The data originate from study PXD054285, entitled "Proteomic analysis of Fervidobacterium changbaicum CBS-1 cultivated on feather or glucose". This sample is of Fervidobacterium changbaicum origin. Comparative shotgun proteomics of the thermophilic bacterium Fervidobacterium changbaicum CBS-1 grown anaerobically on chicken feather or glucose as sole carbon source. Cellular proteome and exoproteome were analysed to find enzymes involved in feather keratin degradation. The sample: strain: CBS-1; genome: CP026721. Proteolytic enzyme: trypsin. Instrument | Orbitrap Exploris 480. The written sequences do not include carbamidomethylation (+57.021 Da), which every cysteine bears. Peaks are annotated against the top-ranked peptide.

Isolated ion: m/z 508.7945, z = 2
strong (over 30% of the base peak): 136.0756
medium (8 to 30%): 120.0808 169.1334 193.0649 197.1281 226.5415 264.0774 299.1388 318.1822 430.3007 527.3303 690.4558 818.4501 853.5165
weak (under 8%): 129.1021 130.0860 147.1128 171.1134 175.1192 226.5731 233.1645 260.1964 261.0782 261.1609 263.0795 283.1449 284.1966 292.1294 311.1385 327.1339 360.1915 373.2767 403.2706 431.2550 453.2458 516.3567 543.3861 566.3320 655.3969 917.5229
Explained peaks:
  147.1128 y_1 +K
  260.1964 y_2 +L
  373.2767 y_3 +L
  430.3007 y_4 +G
  543.3861 y_5 +L
  690.4558 y_6 +F
  853.5165 y_7 +Y
  327.1339 b_2 +YY
  129.1021 y_1-H2O
  130.0860 y_1-NH3
  299.1388 a_2
  171.1134 internal LG
  233.1645 internal FL-CO
  261.1609 internal FL
  283.1449 internal YF-CO
  284.1966 internal LGL
  311.1385 internal YF
  318.1822 internal FLG
  120.0808 F immonium
  136.0756 Y immonium
Best hit: YYFLGLLK, probability 99%
Mods: none | Calculated monoisotopic mass: 1015.5743 Da | Share of listed intensity explained: 59% | Cleavages seen: 7 of 7 | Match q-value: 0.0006 | Precursor neutral mass: 1015.574 Da